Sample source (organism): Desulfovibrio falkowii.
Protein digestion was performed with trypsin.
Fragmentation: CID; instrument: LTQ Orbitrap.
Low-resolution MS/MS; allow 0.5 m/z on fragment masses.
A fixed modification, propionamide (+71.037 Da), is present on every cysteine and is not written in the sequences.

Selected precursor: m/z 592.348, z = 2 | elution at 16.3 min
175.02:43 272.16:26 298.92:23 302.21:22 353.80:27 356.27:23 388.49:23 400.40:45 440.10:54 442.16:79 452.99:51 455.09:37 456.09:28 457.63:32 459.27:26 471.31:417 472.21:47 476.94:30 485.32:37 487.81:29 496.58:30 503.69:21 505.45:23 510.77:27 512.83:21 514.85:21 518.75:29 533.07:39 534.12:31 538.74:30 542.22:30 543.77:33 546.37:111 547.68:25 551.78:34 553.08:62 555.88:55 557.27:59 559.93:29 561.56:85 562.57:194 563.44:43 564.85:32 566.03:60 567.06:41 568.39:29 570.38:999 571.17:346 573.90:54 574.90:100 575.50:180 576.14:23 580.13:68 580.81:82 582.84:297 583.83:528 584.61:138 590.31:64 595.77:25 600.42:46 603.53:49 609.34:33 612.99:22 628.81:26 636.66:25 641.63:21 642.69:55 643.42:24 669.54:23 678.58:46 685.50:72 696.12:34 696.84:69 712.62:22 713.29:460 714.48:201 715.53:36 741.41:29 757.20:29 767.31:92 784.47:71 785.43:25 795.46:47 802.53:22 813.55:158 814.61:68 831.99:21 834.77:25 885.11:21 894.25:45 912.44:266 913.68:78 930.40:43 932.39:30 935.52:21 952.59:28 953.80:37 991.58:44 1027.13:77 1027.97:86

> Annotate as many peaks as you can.
* 175.02 = y1
* 272.16 = y2
* 400.40 = y3
* 471.31 = y4
* 600.42 = y5
* 813.55 = y7
* 713.29 = b6
* 784.47 = b7
* 912.44 = b8
* 795.46 = y7-18
* 767.31 = b7-17
* 991.58 = b9-18
* 583.83 = precursor-18^2+
* 472.21 = y4 iso1
* 785.43 = b7 iso1
* 814.61 = y7 iso1

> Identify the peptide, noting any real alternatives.
#1 TLRVNEAKPR (99%)

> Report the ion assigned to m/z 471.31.
m/z 471.31 corresponds to y4, i.e. the last 4 residues (AKPR), charge 1+.

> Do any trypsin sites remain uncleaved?
1 missed: after R3.

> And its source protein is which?
RNA-binding protein (Defa_01700, A0ABQ0E4P3), residues 72 to 81.